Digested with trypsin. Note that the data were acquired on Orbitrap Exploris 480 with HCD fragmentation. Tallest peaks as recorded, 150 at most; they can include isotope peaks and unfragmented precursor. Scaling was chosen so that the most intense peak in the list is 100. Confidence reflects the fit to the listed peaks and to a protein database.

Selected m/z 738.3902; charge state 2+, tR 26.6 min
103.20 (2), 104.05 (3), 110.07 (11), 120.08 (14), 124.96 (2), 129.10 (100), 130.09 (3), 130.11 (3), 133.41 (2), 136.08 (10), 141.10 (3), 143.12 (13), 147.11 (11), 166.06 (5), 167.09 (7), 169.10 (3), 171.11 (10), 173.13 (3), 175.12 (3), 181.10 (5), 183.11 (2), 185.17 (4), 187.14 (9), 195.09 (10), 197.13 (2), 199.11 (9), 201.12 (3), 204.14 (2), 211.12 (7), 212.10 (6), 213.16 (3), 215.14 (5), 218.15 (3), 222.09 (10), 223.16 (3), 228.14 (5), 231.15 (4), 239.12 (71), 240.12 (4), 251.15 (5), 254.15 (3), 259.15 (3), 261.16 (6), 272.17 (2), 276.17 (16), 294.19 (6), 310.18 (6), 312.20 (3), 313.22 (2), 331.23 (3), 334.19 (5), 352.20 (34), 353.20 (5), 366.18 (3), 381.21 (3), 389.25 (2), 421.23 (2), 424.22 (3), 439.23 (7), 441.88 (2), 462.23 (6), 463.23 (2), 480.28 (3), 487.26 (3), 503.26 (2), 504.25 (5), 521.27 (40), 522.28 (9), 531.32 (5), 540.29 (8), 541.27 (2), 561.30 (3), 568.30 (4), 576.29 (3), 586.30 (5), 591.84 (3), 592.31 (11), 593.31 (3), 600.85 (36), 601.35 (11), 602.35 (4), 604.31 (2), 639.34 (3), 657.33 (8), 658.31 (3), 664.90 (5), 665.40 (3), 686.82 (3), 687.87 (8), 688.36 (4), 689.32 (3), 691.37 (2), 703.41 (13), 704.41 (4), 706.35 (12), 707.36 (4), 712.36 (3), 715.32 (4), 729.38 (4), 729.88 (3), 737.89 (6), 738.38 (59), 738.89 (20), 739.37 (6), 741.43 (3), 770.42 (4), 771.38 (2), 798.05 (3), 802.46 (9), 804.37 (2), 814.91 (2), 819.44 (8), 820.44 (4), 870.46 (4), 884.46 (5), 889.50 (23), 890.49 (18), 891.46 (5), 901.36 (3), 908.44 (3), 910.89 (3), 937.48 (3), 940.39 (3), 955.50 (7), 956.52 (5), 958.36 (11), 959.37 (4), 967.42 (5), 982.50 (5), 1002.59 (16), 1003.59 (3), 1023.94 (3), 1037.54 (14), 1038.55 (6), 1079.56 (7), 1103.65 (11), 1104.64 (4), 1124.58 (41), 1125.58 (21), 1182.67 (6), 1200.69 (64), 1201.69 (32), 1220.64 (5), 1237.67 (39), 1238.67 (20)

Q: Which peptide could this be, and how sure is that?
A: THLSFALNAPNYK (confidence 99%)

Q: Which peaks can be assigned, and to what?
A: 147.11 -> y1; 310.18 -> y2; 424.22 -> y3; 521.27 -> y4; 592.31 -> y5; 706.35 -> y6; 819.44 -> y7; 890.49 -> y8; 1037.54 -> y9; 1124.58 -> y10; 1237.67 -> y11; 687.87 -> y12^2+; 239.12 -> b2; 352.20 -> b3; 439.23 -> b4; 586.30 -> b5; 657.33 -> b6; 770.42 -> b7; 884.46 -> b8; 955.50 -> b9; 129.10 -> y1-H2O; 130.09 -> y1-NH3; 503.26 -> y4-H2O; 504.25 -> y4-NH3; 689.32 -> y6-NH3; 1220.64 -> y11-NH3; 334.19 -> b3-H2O; 421.23 -> b4-H2O; 568.30 -> b5-H2O; 639.34 -> b6-H2O; 937.48 -> b9-H2O; 211.12 -> a2; 729.38 -> p-H2O^2+; 738.38 -> p^2+; 141.10 -> int. AP-CO; 169.10 -> int. AP; 173.13 -> int. LS-CO; 183.11 -> int. LS-H2O; 201.12 -> int. LS; 212.10 -> int. PN; 228.14 -> int. LN; 251.15 -> int. HL; 110.07 -> imm. H; 120.08 -> imm. F; 136.08 -> imm. Y; 130.11 -> y1-H2O isotope; 240.12 -> b2 isotope; 353.20 -> b3 isotope; 522.28 -> y4 isotope; 688.36 -> y12^2+ isotope; 707.36 -> y6 isotope; 729.88 -> p-H2O^2+ isotope; 820.44 -> y7 isotope; 1038.55 -> y9 isotope; 1125.58 -> y10 isotope; 1238.67 -> y11 isotope

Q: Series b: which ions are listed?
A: b2, b3, b4, b5, b6, b7, b8 and b9.